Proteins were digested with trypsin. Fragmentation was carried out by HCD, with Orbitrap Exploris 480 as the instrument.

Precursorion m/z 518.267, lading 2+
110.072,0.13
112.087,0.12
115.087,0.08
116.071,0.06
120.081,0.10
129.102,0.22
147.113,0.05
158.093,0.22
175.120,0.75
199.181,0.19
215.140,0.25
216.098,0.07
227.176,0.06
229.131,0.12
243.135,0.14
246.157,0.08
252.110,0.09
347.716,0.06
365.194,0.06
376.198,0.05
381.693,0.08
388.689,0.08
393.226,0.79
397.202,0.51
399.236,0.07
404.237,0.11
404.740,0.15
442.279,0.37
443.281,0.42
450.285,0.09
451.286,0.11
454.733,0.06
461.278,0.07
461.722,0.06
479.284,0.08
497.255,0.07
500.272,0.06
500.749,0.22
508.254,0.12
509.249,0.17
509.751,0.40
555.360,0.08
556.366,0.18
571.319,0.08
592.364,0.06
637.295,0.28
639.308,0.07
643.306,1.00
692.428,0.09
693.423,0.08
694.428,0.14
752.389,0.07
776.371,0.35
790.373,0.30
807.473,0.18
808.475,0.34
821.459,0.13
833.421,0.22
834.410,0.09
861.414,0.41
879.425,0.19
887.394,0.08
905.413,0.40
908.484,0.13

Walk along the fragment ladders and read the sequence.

Precursor record: m/z 518.267 | charge 2+ | neutral mass 1034.519 Da.

y ions, from the C-terminus, starting at water plus a proton (19.018):
y1 175.120: +156.102 = R
y2 246.157: +71.037 = A
y3 393.226: +147.069 = F
y4 508.254: +115.028 = D
y5 637.295: +129.041 = E
MH+ minus the last y ion: 398.23 = a gap that this step does not resolve

Series: b; read from: N-terminus; start: a proton (1.007):
b2 243.135: +242.128 = a gap that fits E + L/I, or K + N (order open)
b3 399.236: +156.101 = R
b5 643.306: +244.070 = a gap that fits D + E, or M(+15.99) + P (order open)
b6 790.373: +147.067 = F
b7 861.414: +71.041 = A
Difference between MH+ less water and the last b ion: 156.10 = R

These steps get as far as [242.128]REDFAR, leaving the gaps open.

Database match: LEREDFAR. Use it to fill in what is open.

242.128 = LE (calculated 242.127)
Total: 1034.515 Da calculated, 1034.519 Da from the precursor.

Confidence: 99%
Explained peaks: 643.306 -> b(5), 393.226 -> y(3), 175.120 -> y(1), 397.202 -> y(6)++, 861.414 -> b(7), 509.751 -> p-NH3++, 905.413 -> y(7)-NH3, 776.371 -> y(6)-NH3, 790.373 -> b(6), 637.295 -> y(5), 215.140 -> a(2), 158.093 -> y(1)-NH3, 833.421 -> a(7), 243.135 -> b(2), 112.087 -> imm R-NH3, 508.254 -> y(4), 229.131 -> y(2)-NH3, 120.081 -> imm F, 388.689 -> y(6)-NH3++, 246.157 -> y(2), 399.236 -> b(3), 461.722 -> y(7)++, 376.198 -> y(3)-NH3